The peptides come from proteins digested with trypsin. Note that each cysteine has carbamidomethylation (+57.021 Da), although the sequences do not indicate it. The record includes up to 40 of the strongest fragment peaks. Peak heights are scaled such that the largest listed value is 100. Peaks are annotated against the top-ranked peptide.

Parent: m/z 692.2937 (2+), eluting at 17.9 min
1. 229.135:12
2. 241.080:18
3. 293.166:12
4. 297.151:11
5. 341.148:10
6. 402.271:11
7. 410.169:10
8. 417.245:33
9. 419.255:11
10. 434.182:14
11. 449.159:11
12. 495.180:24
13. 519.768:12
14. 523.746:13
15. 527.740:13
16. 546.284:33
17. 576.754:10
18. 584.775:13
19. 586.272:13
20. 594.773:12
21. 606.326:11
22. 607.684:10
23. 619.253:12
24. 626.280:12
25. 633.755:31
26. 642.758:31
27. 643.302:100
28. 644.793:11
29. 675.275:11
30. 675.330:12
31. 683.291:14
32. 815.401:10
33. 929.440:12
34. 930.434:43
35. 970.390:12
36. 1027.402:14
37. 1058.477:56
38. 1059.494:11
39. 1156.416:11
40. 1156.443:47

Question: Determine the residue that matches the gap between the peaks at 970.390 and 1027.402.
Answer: The peaks are 57.012 apart, matching glycine (G) with residue mass 57.021.

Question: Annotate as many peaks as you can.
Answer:
417.245: y3
546.284: y4
675.330: y5
970.390: y7
1027.402: y8
1156.443: y9
642.758: y10++
929.440: y8-H3PO4
1058.477: y9-H3PO4
633.755: y10-H2O++
643.302: prec-H3PO4++
683.291: prec-H2O++

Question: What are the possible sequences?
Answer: VQEGS[+79.9663]QEEELR, firm, 99%

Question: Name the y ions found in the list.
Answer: y3, y4, y5, y7, y8, y9 and y10.